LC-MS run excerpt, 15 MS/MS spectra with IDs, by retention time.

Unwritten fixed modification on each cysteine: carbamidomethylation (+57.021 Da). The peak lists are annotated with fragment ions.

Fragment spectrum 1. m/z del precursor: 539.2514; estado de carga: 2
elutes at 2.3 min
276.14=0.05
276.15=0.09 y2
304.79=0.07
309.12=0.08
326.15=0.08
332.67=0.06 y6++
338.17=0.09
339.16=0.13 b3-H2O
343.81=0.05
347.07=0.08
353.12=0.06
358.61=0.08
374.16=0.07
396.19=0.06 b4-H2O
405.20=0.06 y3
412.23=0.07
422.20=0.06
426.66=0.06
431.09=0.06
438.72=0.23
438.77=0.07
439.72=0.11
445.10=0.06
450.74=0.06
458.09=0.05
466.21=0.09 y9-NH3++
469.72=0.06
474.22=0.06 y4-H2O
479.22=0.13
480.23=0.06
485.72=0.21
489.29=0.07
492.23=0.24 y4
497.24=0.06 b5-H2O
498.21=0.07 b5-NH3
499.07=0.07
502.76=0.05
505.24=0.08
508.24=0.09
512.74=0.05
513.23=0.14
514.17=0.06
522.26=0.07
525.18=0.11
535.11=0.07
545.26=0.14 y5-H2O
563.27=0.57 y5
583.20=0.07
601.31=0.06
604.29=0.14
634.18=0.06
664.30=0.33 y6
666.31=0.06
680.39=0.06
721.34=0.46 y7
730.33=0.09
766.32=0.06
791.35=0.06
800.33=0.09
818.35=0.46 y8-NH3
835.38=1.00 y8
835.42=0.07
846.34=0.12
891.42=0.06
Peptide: ELNGTASEEK (0.99)
Modifications: none
Chemical formula: C43H72N12O20
Intensity explained: 50%
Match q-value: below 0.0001
Residues whose order the peaks leave open: E1-L2, E9-K10

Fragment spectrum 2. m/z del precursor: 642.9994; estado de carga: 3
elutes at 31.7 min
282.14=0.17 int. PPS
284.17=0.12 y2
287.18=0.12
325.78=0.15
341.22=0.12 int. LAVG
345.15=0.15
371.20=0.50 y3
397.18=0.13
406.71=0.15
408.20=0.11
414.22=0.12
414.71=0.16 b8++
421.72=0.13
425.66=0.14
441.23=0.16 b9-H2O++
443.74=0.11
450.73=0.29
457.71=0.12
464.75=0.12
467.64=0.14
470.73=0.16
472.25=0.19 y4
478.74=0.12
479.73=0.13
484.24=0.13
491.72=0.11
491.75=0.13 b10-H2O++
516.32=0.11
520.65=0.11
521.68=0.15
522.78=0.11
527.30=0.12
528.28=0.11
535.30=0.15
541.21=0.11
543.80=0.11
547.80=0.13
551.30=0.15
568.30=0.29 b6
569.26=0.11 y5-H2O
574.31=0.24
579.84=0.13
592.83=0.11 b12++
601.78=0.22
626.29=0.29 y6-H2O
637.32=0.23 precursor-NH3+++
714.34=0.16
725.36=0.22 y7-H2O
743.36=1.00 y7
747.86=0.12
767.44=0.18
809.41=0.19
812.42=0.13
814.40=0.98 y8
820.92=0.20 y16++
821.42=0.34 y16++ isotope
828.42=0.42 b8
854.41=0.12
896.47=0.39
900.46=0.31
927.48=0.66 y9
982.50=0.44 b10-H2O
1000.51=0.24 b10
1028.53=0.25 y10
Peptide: GTKPPSPYATLAVGDTSHK (0.99)
Modifications: none
Chemical formula: C85H135N23O28
Intensity explained: 54%
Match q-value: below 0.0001
Residues whose order the peaks leave open: G1-K3, P4-S6, P7-Y8, V13-D15, H18-K19

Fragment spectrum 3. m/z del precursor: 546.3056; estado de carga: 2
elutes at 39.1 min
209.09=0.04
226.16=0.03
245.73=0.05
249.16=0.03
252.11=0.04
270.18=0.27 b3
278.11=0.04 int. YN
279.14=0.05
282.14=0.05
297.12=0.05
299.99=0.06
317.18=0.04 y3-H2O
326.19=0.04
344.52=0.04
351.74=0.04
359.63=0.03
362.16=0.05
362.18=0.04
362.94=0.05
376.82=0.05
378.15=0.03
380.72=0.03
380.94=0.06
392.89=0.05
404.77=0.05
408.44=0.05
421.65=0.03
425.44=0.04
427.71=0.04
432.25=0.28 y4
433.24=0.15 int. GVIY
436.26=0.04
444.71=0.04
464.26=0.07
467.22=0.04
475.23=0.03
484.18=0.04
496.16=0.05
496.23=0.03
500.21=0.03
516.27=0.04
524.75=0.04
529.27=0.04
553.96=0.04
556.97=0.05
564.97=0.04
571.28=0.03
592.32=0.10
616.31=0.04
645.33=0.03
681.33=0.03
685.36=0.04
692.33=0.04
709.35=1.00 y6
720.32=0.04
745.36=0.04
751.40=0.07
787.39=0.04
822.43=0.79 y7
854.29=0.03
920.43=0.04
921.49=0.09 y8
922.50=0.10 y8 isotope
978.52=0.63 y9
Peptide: LGVIYNPTSK (0.99)
Modifications: none
Chemical formula: C50H82N12O15
Intensity explained: 59%
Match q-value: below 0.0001
Residues whose order the peaks leave open: Y5-N6, P7-K10

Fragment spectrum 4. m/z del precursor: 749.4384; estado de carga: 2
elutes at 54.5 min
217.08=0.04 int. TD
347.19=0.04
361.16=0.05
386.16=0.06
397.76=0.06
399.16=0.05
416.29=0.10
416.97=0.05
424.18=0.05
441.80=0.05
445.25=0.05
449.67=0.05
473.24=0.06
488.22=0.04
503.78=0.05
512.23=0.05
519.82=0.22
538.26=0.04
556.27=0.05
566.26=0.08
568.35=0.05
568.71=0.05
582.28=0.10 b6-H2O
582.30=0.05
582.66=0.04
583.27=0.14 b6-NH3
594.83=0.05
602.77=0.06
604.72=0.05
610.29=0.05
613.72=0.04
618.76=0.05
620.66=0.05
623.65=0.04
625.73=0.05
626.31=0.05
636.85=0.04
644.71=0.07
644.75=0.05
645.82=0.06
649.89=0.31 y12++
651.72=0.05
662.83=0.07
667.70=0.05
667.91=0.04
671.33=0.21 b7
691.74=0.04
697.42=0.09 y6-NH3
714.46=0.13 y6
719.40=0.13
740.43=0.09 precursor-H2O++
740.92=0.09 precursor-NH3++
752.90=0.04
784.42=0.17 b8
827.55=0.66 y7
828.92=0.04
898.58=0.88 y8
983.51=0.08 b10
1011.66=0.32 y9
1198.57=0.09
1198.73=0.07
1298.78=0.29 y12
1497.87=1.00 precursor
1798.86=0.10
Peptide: AQTDALALQAVLRK (0.90)
Modifications: none
Chemical formula: C65H116N20O20
Intensity explained: 62%
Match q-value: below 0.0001
Residues whose order the peaks leave open: A1-Q2, T3-A5, Q9-A10, V11-K14

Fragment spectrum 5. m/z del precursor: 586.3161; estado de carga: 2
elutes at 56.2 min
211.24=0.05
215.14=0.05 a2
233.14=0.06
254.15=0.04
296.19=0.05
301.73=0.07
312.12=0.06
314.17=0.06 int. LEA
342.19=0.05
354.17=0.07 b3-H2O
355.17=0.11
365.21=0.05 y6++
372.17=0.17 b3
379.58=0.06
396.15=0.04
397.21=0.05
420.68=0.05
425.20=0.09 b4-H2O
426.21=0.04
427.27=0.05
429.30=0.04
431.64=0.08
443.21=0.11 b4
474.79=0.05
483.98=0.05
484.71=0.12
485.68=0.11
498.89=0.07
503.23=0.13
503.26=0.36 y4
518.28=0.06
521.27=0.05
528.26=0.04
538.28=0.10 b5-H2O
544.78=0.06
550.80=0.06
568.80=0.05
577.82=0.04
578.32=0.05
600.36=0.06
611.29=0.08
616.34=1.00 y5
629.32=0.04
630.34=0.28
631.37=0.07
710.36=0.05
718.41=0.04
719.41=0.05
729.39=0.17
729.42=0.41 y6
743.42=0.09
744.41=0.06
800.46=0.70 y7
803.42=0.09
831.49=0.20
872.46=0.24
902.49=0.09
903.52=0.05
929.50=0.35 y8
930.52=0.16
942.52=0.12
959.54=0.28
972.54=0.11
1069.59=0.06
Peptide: ELEALLQEAR (0.99)
Modifications: none
Chemical formula: C50H86N14O18
Intensity explained: 45%
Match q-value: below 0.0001
Residues whose order the peaks leave open: E1-L2, Q7-R10
Probable co-eluting peptide: NVQLSLLTER, 2+, precursor 586.83. Ions: 631.37 = y5 | 718.41 = y6 | 831.49 = y7 | 959.54 = y8

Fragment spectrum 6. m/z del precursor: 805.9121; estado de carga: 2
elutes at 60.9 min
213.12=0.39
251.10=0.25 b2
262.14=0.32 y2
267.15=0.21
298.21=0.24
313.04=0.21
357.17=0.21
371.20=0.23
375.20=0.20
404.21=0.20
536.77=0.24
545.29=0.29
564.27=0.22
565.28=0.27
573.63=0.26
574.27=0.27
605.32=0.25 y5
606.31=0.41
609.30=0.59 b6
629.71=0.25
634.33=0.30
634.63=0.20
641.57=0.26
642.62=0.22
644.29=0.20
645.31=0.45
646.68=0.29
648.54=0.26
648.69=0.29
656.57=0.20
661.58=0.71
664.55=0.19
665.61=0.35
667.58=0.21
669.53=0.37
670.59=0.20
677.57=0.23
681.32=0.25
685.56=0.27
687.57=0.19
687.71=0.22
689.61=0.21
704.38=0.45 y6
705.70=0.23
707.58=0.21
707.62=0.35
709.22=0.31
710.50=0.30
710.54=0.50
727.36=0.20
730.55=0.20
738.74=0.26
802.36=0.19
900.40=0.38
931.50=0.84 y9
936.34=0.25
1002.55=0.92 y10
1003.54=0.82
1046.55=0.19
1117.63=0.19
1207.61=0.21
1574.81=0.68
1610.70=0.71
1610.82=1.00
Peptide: YSGSTIAAGVVTEIKD (0.90)
Modifications: none
Chemical formula: C70H115N17O26
Intensity explained: 17%
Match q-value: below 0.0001
Residues whose order the peaks leave open: Y1-S2, G3-I6, A8-V10, T12-I14, K15-D16

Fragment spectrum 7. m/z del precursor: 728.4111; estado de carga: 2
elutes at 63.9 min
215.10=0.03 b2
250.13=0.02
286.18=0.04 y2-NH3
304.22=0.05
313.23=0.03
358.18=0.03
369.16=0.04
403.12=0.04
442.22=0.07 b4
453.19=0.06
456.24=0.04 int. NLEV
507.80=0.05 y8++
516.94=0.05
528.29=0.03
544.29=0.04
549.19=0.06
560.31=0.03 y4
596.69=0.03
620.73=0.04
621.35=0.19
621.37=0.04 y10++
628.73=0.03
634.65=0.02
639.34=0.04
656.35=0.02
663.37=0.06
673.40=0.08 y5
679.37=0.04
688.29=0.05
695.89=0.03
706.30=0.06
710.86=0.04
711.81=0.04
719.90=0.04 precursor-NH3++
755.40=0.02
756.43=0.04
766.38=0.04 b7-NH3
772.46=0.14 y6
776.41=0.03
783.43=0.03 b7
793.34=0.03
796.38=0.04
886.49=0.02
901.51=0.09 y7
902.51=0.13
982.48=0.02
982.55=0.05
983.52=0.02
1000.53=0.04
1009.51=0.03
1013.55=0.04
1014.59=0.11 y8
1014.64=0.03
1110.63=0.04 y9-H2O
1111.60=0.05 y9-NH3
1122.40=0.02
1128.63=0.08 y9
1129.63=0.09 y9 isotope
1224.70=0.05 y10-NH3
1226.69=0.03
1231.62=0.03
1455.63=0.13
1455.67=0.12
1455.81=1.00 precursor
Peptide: DVLNLEVLEQRK (0.99)
Modifications: none
Chemical formula: C63H110N18O21
Intensity explained: 51%
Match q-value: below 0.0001
Residues whose order the peaks leave open: D1-V2, E9-K12

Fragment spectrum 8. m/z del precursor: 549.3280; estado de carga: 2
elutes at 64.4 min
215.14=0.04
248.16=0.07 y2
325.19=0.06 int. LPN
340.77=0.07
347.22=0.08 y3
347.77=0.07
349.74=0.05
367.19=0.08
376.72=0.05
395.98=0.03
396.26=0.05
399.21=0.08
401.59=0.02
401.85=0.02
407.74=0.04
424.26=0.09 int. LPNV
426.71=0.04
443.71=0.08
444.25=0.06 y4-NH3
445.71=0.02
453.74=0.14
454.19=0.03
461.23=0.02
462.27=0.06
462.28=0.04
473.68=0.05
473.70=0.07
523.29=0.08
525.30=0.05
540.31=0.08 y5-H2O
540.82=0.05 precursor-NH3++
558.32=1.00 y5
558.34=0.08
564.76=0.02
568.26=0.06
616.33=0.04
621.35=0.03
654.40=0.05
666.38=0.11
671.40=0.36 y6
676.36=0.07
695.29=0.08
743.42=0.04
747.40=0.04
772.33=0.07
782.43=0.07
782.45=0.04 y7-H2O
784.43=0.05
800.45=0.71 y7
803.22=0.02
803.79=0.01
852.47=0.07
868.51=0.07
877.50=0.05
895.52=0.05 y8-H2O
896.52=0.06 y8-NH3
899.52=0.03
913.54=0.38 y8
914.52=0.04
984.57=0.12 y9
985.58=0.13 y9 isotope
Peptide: LALELPNVTK (0.99)
Modifications: none
Chemical formula: C50H88N12O15
Intensity explained: 58%
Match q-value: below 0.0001
Residues whose order the peaks leave open: P6-N7, T9-K10

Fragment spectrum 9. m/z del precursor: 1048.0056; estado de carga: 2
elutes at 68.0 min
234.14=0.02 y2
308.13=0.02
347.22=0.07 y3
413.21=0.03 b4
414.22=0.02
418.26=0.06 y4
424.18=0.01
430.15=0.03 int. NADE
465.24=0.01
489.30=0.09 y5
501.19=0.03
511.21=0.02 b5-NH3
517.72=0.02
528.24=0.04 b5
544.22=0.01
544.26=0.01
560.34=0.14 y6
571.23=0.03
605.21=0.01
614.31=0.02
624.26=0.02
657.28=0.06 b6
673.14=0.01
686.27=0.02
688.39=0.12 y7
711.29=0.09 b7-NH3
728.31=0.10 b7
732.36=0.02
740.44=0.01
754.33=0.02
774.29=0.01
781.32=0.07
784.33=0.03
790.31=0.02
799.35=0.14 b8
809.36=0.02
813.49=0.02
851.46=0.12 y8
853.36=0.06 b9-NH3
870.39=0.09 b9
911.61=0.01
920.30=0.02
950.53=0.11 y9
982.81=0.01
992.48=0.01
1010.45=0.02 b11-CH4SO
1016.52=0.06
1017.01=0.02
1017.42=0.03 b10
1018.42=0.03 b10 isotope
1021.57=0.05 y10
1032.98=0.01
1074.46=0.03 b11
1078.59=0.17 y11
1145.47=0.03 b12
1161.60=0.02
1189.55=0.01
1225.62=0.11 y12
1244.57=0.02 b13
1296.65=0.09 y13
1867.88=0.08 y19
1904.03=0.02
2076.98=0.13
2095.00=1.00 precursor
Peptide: NINADEAAAM(ox)GAVYQAAALSK (0.99)
Modifications: oxidation on M10
Chemical formula: C88H143N25O32S
Intensity explained: 79%
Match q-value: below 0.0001
Residues whose order the peaks leave open: N1-I2, N3-A4, S20-K21

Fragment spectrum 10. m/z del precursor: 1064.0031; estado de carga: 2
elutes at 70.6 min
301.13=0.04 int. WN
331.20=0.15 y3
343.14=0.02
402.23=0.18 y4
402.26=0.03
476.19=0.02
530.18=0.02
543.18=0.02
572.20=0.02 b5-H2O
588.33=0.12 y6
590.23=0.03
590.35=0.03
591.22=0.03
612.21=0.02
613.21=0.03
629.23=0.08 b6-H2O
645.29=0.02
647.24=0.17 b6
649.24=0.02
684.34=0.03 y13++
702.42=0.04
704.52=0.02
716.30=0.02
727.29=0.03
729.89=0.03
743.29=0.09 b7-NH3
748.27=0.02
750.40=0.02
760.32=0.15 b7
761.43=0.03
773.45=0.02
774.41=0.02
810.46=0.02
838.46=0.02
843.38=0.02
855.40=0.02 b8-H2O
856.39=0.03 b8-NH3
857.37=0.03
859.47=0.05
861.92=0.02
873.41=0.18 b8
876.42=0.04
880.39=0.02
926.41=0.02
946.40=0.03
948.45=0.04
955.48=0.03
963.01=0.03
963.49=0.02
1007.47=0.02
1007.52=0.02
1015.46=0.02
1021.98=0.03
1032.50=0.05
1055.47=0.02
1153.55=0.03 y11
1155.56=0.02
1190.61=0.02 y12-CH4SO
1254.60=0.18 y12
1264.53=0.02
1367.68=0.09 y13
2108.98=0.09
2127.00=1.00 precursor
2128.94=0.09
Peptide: DSWNSGIITM(ox)M(ox)SALSVAPSK (0.90)
Modifications: oxidation on M10 and oxidation on M11
Chemical formula: C90H147N23O32S2
Intensity explained: 66%
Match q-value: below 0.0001
Residues whose order the peaks leave open: D1-G6, M10-L14, S15-V16, P18-K20

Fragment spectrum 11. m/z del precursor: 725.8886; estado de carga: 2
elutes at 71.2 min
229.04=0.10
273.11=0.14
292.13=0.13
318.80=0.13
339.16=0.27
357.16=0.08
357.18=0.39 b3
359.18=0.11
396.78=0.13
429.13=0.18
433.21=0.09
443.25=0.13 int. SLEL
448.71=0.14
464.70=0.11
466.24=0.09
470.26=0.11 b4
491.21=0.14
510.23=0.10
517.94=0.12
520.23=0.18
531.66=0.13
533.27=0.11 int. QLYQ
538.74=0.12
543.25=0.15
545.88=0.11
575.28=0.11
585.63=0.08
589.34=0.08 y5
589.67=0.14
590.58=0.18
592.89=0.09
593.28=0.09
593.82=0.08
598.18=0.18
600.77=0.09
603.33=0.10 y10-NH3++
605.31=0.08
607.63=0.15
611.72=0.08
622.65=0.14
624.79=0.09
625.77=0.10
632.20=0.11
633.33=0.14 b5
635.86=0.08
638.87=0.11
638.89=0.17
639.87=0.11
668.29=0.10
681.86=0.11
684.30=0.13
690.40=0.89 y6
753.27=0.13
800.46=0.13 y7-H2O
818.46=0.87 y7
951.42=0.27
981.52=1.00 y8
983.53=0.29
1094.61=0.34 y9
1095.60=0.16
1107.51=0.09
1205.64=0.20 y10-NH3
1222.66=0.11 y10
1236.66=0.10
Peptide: DLQLYQTSLELK (0.99)
Modifications: none
Chemical formula: C65H107N15O22
Intensity explained: 42%
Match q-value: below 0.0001
Residues whose order the peaks leave open: D1-L2, S8-K12

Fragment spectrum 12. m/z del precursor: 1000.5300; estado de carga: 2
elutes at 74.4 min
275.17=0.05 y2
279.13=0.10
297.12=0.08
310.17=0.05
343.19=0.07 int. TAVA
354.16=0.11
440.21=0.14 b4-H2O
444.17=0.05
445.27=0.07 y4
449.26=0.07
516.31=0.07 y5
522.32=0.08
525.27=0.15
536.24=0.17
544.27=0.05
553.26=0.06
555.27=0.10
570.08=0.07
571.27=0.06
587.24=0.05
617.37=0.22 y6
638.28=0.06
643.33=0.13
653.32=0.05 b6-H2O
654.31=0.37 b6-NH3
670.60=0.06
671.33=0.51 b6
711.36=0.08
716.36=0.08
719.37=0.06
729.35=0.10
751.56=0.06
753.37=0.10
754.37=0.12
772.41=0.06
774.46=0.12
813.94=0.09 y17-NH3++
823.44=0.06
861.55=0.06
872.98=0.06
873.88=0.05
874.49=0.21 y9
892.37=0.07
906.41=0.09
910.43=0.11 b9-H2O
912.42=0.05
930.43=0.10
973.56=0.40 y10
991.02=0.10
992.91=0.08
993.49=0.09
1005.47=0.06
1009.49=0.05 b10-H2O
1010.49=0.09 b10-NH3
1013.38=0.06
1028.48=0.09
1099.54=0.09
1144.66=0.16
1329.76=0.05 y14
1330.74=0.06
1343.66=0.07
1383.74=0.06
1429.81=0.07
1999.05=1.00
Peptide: EQVTNVGEAVVTGVTAVAQK (0.90)
Modifications: none
Chemical formula: C85H146N24O31
Intensity explained: 35%
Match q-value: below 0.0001
Residues whose order the peaks leave open: E1-V6, G7-V10, T12-V14, V17-A18, Q19-K20

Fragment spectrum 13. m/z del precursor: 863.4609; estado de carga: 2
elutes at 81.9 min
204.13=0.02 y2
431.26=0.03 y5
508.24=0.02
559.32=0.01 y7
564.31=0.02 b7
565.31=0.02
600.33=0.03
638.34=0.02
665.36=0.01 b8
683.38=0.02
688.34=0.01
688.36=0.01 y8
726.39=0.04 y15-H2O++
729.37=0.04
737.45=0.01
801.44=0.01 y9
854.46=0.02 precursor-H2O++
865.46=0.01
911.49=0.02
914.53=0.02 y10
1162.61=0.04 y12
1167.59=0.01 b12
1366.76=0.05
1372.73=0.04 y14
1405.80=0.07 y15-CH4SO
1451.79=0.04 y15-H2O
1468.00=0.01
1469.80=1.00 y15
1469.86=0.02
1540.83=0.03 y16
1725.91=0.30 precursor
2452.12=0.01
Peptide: GAGAPPLTM(ox)LLEGAAGVGK (0.99)
Modifications: oxidation on M9
Chemical formula: C75H128N20O24S
Intensity explained: 85%
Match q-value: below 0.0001
Residues whose order the peaks leave open: G1-G3, P6-L7, G13-A14, A15-V17, G18-K19

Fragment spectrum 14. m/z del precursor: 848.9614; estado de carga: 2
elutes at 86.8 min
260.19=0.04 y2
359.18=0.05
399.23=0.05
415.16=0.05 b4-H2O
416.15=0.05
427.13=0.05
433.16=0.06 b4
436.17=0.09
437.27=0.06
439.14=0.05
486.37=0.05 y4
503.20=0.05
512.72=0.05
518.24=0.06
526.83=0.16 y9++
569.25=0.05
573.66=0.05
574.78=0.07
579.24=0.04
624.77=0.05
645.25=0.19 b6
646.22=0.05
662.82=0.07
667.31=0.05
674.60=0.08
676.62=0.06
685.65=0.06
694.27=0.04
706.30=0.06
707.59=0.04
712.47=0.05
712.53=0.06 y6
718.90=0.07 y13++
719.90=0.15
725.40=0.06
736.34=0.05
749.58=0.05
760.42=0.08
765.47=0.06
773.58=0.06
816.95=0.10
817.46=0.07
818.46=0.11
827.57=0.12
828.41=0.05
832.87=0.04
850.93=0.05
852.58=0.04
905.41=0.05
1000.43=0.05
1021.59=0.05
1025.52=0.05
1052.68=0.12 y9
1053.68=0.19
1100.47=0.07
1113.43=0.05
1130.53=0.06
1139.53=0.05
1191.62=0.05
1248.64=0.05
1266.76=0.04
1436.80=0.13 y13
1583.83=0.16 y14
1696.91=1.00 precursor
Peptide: IM(ox)DGPDPENIILILK (0.90)
Modifications: oxidation on M2
Chemical formula: C76H129N17O24S
Intensity explained: 39%
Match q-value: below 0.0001
Residues whose order the peaks leave open: D3-G4, P5-D6, P7-N9, L14-K15

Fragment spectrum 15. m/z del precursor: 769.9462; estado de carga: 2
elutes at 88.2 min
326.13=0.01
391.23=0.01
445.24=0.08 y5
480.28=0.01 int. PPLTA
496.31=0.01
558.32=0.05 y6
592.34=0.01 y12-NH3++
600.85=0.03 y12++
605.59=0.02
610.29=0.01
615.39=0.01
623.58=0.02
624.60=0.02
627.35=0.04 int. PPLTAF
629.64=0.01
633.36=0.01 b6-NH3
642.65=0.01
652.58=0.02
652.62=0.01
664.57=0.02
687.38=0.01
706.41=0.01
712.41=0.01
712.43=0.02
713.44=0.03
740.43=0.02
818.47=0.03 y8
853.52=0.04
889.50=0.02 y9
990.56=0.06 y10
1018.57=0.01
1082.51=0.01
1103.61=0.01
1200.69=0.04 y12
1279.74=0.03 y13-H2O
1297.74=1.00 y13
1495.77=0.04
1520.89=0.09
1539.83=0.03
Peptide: QLPPLTAFILPSGGK (0.99)
Modifications: none
Chemical formula: C73H119N17O19
Intensity explained: 73%
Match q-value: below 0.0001
Residues whose order the peaks leave open: Q1-L2, P4-L5, F8-I9, P11-K15

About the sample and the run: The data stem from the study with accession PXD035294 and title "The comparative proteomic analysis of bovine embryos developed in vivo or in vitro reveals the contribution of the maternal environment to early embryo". The sample was sourced from Bos taurus. The study compares the proteome of bovine embryos developed in vivo (recovered from superovulated, inseminated donors) with embryos produced in vitro, to assess the maternal contribution to early development. Pools of 4 grade-1 embryos at five stages (4-6 cell, 8-12 cell, morula, compact morula, blastocyst) were analysed by label-free quantitative nanoLC-MS/MS, with 3-4 pools per origin and stage. The sample: material: pool of 4 embryos; time: 8-12 cell stage. Protease used: trypsin. Mass spectrometer used: timsTOF.